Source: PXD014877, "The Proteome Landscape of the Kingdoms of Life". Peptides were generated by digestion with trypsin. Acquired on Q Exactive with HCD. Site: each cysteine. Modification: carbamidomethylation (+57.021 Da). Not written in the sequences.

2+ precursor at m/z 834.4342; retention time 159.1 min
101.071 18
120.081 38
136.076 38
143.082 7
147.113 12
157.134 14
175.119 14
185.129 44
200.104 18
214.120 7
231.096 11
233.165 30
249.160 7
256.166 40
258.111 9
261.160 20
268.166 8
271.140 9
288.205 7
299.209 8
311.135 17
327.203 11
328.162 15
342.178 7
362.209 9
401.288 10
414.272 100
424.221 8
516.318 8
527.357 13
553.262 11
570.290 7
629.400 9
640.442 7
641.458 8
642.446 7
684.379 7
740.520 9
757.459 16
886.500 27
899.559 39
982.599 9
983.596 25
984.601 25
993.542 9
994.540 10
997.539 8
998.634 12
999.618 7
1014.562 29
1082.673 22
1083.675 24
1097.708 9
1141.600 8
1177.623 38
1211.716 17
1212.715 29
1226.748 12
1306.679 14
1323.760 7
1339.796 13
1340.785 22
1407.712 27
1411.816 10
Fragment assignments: 175.119 y1, 288.205 y2, 401.288 y3, 516.318 y4, 629.400 y5, 757.459 y6, 886.500 y7, 1014.562 y8, 1177.623 y9, 1306.679 y10, 1407.712 y11, 261.160 b2, 362.209 b3, 997.539 y8-NH3, 233.165 a2, 101.071 Imm-Q, 120.081 Imm-F, 136.076 Imm-Y
Ranked matches:
* LFTEYQEQLDILR (confidence 0.99)
Explained intensity: 33% | Bonds covered: 11 of 12 | Protein: Protein HIRA (HIRA, A0A8V0ZXF8) | Protein positions: 1020-1032 | Species: Gallus gallus | Precursor neutral mass: 1666.854 Da | Order not shown by the fragments: L1-F2